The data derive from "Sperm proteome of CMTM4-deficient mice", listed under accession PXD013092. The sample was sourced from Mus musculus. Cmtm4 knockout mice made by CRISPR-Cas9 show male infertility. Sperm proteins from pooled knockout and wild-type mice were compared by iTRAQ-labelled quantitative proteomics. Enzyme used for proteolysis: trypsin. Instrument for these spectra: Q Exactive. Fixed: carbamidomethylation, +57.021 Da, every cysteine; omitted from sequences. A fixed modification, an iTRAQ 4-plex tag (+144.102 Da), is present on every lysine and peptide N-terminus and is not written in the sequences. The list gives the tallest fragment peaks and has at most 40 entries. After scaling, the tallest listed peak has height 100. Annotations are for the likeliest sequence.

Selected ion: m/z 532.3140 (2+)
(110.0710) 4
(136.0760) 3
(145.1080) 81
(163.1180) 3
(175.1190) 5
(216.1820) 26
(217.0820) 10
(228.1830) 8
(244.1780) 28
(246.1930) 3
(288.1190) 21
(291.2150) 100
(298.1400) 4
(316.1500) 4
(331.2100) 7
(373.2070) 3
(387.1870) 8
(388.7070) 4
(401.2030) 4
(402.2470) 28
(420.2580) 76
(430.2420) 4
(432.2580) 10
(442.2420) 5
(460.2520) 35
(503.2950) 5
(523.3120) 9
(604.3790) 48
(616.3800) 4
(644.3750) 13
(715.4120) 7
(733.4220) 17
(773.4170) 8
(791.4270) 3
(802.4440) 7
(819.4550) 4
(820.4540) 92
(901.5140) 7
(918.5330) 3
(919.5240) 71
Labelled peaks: 291.2150 y1 | 820.4540 y6 | 145.1080 whole tag | 420.2580 y2 | 604.3790 y4 | 460.2520 b3 | 244.1780 b1 | 402.2470 y2-H2O | 216.1820 a1 | 288.1190 internal-SEA | 733.4220 y5 | 644.3750 b5 | 217.0820 internal-SE | 432.2580 a3 | 523.3120 precursor-H2O 2+ | 773.4170 b6 | 715.4120 y5-H2O | 331.2100 b2 | 802.4440 y6-H2O | 442.2420 b3-H2O | 401.2030 internal-SEAI | 616.3800 a5
Putative peptide: VSEAIEK
Confidence: 0.99
Monoisotopic mass: 1062.6165 Da | Error: -2.8 ppm | Bond coverage: 5 of 6 | Protein's organism: Mus musculus | Neutral mass: 1062.613 Da